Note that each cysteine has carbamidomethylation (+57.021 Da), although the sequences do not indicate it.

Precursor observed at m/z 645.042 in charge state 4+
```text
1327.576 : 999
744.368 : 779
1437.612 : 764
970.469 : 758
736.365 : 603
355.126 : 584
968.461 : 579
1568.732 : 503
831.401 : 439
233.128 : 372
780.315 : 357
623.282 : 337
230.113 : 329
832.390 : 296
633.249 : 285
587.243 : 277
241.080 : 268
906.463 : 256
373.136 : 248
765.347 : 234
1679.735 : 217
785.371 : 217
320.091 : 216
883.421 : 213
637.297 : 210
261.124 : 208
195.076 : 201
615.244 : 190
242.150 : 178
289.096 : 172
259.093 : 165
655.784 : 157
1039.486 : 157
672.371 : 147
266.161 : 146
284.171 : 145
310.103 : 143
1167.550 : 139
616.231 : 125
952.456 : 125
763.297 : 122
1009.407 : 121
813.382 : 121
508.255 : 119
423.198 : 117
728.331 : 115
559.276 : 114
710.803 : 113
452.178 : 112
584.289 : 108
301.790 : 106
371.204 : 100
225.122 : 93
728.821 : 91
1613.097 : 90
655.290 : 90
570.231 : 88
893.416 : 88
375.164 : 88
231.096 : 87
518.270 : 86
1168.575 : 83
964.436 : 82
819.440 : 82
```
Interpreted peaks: 284.171 [y2], 371.204 [y3], 518.270 [y4], 744.368 [y6], 831.401 [y7], 968.461 [y8], 1039.486 [y9], 1167.550 [y11], 584.289 [y11^2+], 1327.576 [y12], 728.331 [y13^2+], 1568.732 [y14], 259.093 [b2], 373.136 [b3], 633.249 [b5], 780.315 [b6], 1009.407 [b8], 266.161 [y2-H2O], 813.382 [y7-H2O], 655.290 [y12-H2O^2+], 655.784 [y12-NH3^2+], 1437.612 [y13-H2O], 1679.735 [y15-NH3], 964.436 [y17-NH3^2+], 241.080 [b2-H2O], 355.126 [b3-H2O], 452.178 [b4-H2O], 615.244 [b5-H2O], 616.231 [b5-NH3], 763.297 [b6-NH3], 231.096 [a2], 230.113 [internal TQ], 233.128 [internal PY-CO], 242.150 [internal QL], 261.124 [internal PY], 289.096 [internal QC], 375.164 [internal NPY], 637.297 [internal PYFTQ]
Candidates, best first: {"EENPYFTQLQCGAAHSPEFSHK": 0.99}
Modified residues: only the fixed ones
Molecular formula: C113H161N31O37S
Intensity explained: 66%
Backbone bonds with an ion: 15 of 21
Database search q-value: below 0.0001
Protein: Peptidase M20 dimerisation domain-containing protein (SMACR_08404, A0A8S8ZI54)
Residues the ladder does not order: P4-Y5, T7-Q8, G12-A13, P17-E18, H21-K22
Probably mixed in: DGM(+15.99)SFLDM(+15.99)SVR, 2+, precursor 645.28. Ions: 320.091 [b3], 508.255 [y4], 623.282 [y5], 736.365 [y6], 970.469 [y8]

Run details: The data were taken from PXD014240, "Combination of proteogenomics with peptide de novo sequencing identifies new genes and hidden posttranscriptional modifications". Taxon: Sordaria macrospora. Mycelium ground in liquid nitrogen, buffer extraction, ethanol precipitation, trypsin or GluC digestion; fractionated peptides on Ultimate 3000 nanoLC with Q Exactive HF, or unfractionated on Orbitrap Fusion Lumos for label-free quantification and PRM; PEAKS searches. Experimental condition: strain: R19027 (wild type); genotype: wild type; genome: PRJNA391581; material: mycelium; time: 7 days; medium: BMM liquid medium; method: trypsin digestion, pH 8. Proteolysis: trypsin.